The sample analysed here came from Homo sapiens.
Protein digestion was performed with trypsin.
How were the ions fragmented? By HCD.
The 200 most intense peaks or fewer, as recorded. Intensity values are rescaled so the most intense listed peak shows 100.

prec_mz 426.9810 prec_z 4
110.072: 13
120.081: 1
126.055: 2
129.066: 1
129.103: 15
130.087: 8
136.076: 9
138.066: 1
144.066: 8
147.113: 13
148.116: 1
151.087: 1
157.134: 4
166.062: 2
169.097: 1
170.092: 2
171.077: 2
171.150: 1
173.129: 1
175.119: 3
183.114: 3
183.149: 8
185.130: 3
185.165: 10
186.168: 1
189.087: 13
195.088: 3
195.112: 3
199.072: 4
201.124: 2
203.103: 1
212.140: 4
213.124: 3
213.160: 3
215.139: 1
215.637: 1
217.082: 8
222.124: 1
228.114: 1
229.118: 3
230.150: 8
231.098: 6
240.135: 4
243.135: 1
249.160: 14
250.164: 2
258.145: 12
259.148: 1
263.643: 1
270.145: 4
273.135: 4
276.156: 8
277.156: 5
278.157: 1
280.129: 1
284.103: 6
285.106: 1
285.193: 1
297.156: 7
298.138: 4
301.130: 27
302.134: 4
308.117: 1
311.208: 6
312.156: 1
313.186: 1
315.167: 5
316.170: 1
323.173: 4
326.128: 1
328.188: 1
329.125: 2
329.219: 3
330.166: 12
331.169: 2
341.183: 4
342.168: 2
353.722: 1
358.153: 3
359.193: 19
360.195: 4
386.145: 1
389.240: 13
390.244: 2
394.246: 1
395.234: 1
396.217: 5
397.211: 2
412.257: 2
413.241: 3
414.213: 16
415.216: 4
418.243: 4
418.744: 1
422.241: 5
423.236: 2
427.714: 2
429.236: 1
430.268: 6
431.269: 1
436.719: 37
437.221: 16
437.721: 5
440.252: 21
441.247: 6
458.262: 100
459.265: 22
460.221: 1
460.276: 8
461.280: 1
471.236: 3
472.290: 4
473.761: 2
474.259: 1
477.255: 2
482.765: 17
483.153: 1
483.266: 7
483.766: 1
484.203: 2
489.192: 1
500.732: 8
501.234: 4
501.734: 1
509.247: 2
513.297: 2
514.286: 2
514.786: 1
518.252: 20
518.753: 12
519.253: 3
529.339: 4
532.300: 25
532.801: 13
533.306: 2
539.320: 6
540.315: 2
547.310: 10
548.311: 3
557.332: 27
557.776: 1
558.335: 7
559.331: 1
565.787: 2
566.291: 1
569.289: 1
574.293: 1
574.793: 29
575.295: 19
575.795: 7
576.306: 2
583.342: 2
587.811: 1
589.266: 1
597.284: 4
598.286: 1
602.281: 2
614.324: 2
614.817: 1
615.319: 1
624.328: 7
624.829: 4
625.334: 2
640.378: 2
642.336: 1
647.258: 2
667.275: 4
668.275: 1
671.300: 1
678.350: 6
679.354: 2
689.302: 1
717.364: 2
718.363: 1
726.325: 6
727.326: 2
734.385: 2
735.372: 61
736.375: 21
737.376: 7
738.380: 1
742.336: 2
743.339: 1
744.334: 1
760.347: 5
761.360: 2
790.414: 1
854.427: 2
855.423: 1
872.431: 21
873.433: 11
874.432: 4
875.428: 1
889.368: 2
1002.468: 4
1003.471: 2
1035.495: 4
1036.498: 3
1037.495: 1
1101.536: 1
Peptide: KTEVVIYHGMSALQ[+0.9840]K [near certain, 99%]
PTMs: deamidation on Q14
Molecular formula: C76H125N19O23S
Monoisotopic mass: 1703.8916 Da
Share of listed intensity explained: 72%
Bond coverage: 13 of 14
Source protein: Chromodomain-helicase-DNA-binding protein 1-like (CHD1L, Q86WJ1)
Residues: 273-287
Observed mass: 1703.895 Da
Residues the ladder does not order: K1-T2
Fragment annotation:
imm(H)	110.072
y1-18	129.103
y1-17	130.087
imm(Y)	136.076
y1	147.113
y1 13C	148.116
int(AL-28)	157.134
int(AL)	185.130
int(VI-28)	185.165
int(VI-28) 13C	186.168
int(HG)	195.088
int(EV-28)	201.124
int(TE-28)	203.103
b2-18	212.140
b2-17	213.124
int(VI)	213.160
int(LQ[+0.9840]-28)	215.139
int(EV)	229.118
b2	230.150
int(TE)	231.098
int(LQ[+0.9840])	243.135
int(IY-28)	249.160
int(IY-28) 13C	250.164
y2-18	258.145
y2-18 13C	259.148
int(YH-28)	273.135
y2	276.156
int(IY)	277.156
int(IY) 13C	278.157
int(YH)	301.130
int(YH) 13C	302.134
int(TEV-18)	312.156
int(HGM)	326.128
int(EVV)	328.188
int(TEV)	330.166
int(TEV) 13C	331.169
b3-18	341.183
b3-17	342.168
int(YHG)	358.153
b3	359.193
b3 13C	360.195
y3	389.240
y3 13C	390.244
int(IYH)	414.213
int(IYH) 13C	415.216
int(TEVV)	429.236
a4	430.268
a4 13C	431.269
y8(2+)	436.719
y8(2+) 13C	437.221
y8(2+) 13C2	437.721
b4-18	440.252
b4	458.262
b4 13C	459.265
y4	460.276
y4 13C	461.280
int(IYHG)	471.236
b13(3+)	477.255
int(YHGM)	489.192
y9-18(2+)	509.247
b9(2+)	514.286
b9(2+) 13C	514.786
y9(2+)	518.252
y9(2+) 13C	518.753
y9(2+) 13C2	519.253
a5	529.339
b5-18	539.320
y5	547.310
y5 13C	548.311
b5	557.332
b5 13C	558.335
y10-18(2+)	565.787
y10-18(2+) 13C	566.291
y10(2+)	574.793
y10(2+) 13C	575.295
y10(2+) 13C2	575.795
y11-18(2+)	615.319
y11(2+)	624.328
y11(2+) 13C	624.829
y11(2+) 13C2	625.334
y6	678.350
y6 13C	679.354
y7-18	717.364
y7-18 13C	718.363
y7	735.372
y7 13C	736.375
y7 13C2	737.376
y7 13C3	738.380
y8-18	854.427
y8-18 13C	855.423
y8	872.431
y8 13C	873.433
y8 13C2	874.432
y8 13C3	875.428
y9	1035.495
y9 13C	1036.498
y9 13C2	1037.495